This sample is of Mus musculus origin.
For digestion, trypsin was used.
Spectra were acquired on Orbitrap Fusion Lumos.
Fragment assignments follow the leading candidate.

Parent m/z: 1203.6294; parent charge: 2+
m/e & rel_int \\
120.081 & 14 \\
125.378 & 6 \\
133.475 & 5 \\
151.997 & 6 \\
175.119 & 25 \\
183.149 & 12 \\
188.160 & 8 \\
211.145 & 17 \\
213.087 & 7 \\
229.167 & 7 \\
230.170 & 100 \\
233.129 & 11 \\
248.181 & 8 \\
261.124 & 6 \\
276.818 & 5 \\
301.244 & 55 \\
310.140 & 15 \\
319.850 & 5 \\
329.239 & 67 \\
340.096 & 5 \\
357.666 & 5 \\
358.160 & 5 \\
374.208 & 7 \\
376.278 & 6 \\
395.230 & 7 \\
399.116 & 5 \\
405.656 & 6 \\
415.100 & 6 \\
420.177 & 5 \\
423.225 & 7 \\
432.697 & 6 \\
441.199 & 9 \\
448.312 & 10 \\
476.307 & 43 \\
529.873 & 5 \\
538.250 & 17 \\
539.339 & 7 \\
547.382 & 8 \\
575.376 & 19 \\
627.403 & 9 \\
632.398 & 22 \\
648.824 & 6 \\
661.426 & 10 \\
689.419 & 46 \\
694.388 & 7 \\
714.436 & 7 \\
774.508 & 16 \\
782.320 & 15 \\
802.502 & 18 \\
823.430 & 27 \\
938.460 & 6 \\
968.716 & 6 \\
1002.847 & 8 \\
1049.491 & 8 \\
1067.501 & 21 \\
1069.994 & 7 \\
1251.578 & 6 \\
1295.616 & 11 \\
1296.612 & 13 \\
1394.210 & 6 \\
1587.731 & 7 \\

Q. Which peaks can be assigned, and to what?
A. [(175.119, "y1+ +R"), (694.388, "y6+"), (823.430, "y7+ +E"), (938.460, "y8+ +D"), (1067.501, "y9+ +E"), (1295.616, "y11+ +ID"), (329.239, "b1+ +[TMT6plex]-V"), (476.307, "b2+ +F"), (575.376, "b3+ +V"), (632.398, "b4+ +G"), (689.419, "b5+ +G"), (802.502, "b6+ +L"), (1049.491, "y9-H2O+"), (1587.731, "y14-NH3+"), (301.244, "a1+"), (448.312, "a2+"), (547.382, "a3+"), (661.426, "a5+"), (774.508, "a6+"), (183.149, "int(LP-CO)"), (211.145, "int(LP)"), (213.087, "int(PD)"), (310.140, "int(PPD)"), (358.160, "int(IDE)"), (423.225, "int(LPPD)"), (441.199, "int(PDID)"), (538.250, "int(PPDID)"), (120.081, "Imm-F"), (230.170, "tag ion"), (1296.612, "y11+ isotope")]

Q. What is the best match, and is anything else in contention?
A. [TMT6plex]-VFVGGLPPDIDEDEITASFR
Probability: 99%

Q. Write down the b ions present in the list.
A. b1, b2, b3, b4, b5 and b6.

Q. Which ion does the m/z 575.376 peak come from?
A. m/z 575.376 corresponds to b3+, i.e. the first 3 residues (VFV), charge 1+.